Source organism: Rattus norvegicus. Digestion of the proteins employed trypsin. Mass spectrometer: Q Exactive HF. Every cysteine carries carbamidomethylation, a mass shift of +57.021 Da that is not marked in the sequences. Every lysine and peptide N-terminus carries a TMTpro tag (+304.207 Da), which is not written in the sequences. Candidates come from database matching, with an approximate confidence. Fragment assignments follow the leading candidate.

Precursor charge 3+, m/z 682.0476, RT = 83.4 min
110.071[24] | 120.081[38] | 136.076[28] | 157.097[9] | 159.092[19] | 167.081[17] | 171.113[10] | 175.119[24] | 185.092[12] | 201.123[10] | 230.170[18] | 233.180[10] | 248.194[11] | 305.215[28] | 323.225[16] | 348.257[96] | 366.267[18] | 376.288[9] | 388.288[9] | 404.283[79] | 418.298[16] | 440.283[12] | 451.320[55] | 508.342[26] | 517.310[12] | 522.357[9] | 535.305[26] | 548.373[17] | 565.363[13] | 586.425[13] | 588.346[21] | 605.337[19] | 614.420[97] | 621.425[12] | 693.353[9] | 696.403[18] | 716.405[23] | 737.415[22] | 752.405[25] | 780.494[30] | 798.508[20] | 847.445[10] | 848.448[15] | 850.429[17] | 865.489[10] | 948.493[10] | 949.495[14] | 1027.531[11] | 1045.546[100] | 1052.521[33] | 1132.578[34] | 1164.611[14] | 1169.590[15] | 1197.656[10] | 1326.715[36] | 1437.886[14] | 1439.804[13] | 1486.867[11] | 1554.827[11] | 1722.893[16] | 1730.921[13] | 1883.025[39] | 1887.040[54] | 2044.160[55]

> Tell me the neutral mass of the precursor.
2043.121 Da, the result of (m/z minus 1.00728) times 3.

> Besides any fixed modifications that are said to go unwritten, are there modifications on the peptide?
Negative.

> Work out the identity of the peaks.
451.320 [y1], 565.363 [y2], 696.403 [y3], 1439.804 [y10], 605.337 [b2], 752.405 [b3], 865.489 [b4], 1164.611 [b7], 120.081 [imm(F)], 159.092 [imm(W)], 305.215 [tag ion]

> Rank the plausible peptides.
WNFIQNGAIMNK, very strong, 99%

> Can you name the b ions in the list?
b2, b3, b4 and b7.

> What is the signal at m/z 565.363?
The ion observed at m/z 565.363 is y2. It represents the last 2 residues (NK), charge 1+.

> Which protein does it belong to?
Polypeptide N-acetylgalactosaminyltransferase (Galnt17, A0A9K3Y768), residues 552 to 563.